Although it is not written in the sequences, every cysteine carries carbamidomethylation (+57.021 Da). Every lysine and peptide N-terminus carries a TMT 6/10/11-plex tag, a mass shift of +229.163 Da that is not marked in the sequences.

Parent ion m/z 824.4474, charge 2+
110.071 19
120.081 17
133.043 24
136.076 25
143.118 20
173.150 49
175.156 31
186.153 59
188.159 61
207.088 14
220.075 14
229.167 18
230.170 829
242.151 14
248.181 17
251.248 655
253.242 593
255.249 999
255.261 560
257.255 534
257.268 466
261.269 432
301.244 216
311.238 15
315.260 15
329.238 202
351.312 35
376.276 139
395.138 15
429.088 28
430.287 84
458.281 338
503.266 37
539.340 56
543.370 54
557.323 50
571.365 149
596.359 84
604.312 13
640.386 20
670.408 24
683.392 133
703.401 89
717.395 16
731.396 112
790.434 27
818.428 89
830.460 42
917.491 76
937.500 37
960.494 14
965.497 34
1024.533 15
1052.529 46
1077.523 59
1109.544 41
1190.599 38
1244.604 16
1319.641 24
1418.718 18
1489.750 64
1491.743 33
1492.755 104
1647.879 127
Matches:
1. VELCSFSGYK: very high, 99%
Modifications: only the fixed ones
Theoretical neutral mass: 1646.8744 Da
Precursor error: +3.6 ppm
Share of listed intensity explained: 39%
Bonds covered: 9 of 9
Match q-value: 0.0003
Observed mass: 1646.880 Da
Residues whose order the peaks leave open: none
Ion assignments:
120.081 Imm-F
133.043 Imm-C(cam)
136.076 Imm-Y
230.170 intact tag
301.244 a1
329.238 b1
376.276 y1
395.138 int(CSF)
430.287 a2
458.281 b2
539.340 y2
543.370 a3
571.365 b3
596.359 y3
683.392 y4
703.401 a4
731.396 b4
790.434 a5
818.428 b5
830.460 y5
917.491 y6
937.500 a6
965.497 b6
1024.533 a7
1052.529 b7
1077.523 y7
1109.544 b8
1190.599 y8
1319.641 y9
1647.879 precursor

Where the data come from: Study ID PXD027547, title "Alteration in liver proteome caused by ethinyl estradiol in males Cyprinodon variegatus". The specimen is from Cyprinodon variegatus. Conditions of this sample: run type: fraction series; material: liver; sex: male; TMT mix: 5 ethinyl estradiol 100 ng/L pools and 5 solvent control (DMSO) pools; time: 7 days exposure. Proteins were proteolysed with trypsin. What were the spectra measured on? LTQ Orbitrap Elite.